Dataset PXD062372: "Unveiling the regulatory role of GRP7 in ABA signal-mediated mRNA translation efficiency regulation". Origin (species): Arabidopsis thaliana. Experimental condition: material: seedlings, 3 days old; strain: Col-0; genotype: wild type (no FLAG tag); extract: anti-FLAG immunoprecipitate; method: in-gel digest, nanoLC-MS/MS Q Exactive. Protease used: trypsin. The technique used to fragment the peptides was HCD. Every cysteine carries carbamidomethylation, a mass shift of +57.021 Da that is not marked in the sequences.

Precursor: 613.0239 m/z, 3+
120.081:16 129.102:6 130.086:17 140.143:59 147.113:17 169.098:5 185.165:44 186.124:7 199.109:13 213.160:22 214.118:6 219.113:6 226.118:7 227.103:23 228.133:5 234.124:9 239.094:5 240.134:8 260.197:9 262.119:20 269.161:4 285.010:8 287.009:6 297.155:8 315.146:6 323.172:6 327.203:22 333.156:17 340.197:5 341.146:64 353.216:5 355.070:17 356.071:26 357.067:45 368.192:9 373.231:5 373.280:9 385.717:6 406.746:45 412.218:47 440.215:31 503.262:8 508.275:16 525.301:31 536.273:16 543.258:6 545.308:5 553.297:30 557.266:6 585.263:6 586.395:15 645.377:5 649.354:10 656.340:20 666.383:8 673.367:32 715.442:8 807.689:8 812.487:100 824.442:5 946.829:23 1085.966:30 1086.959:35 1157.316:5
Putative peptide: VINFAAGPAALPENVLLK (prob. 99%)
Modified residues: none; Formula: C86H141N21O23; Monoisotopic mass: 1836.0509 Da; Precursor error: -0.6 ppm; Explained intensity: 50%; Bonds covered: 9 of 17; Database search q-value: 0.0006; Order not shown by the fragments: V1-I2, F4-A5, A6-G7, P8-L11, P12-E13, N14-V15
Fragment assignments: [(120.081, "imm. F"), (129.102, "y1-18"), (130.086, "y1-17"), (147.113, "y1"), (185.165, "a2"), (213.160, "b2"), (226.118, "internal AGP"), (240.134, "internal PAA"), (260.197, "y2"), (297.155, "internal AAGP"), (327.203, "b3"), (333.156, "internal NFA"), (341.146, "internal PEN"), (353.216, "internal PAAL"), (373.280, "y3"), (406.746, "y7^2+"), (440.215, "internal PENV"), (545.308, "b5"), (553.297, "internal PENVL"), (586.395, "y5"), (656.340, "b7-17"), (666.383, "internal PENVLL"), (673.367, "b7"), (812.487, "y7")]